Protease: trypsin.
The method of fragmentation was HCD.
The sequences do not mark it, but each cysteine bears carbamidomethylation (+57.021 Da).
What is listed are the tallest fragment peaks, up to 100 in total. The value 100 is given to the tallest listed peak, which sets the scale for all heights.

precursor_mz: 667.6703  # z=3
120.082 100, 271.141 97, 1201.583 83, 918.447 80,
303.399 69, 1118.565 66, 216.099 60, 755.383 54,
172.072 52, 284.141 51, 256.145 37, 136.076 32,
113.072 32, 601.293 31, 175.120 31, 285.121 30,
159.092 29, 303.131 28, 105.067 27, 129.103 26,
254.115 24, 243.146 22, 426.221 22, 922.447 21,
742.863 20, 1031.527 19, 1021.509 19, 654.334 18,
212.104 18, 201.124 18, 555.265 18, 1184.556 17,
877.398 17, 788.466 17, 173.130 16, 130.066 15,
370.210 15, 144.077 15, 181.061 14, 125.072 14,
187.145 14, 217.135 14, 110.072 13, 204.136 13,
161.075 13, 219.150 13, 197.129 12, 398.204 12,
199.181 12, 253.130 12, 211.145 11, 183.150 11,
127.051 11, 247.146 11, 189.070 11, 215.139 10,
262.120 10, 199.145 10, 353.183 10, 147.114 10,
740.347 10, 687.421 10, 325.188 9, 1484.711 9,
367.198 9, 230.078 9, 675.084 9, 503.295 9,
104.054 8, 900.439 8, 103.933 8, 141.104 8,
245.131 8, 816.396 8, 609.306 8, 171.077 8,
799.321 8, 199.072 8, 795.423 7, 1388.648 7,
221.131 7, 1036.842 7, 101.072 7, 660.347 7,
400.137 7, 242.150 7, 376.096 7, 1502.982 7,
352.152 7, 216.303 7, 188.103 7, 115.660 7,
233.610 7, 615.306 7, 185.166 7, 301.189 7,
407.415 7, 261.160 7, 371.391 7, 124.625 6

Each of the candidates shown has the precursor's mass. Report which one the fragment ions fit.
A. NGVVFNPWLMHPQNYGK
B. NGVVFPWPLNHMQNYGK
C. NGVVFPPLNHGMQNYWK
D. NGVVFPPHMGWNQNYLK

Candidate B: NGVVFPWPLNHMQNYGK. In terms of matched b and y ions, the counts are 10 for A, 14 for B, 7 for C and 7 for D.

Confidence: 99%
Fragment annotation: 101.072 Q immonium, 104.054 M immonium, 110.072 H immonium, 120.082 F immonium, 129.103 y1-H2O, 136.076 Y immonium, 144.077 a2, 147.114 y1, 159.092 W immonium, 172.072 b2, 204.136 y2, 243.146 a3, 253.130 b3-H2O, 254.115 b3-NH3, 271.141 b3, 325.188 internal-PLN, 353.183 b4-NH3, 367.198 y3, 370.210 b4, 601.293 y10++, 609.306 y5, 740.347 y6, 742.863 y12++, 816.396 y13++, 877.398 y7, 1184.556 y10-NH3, 1201.583 y10, 1484.711 y12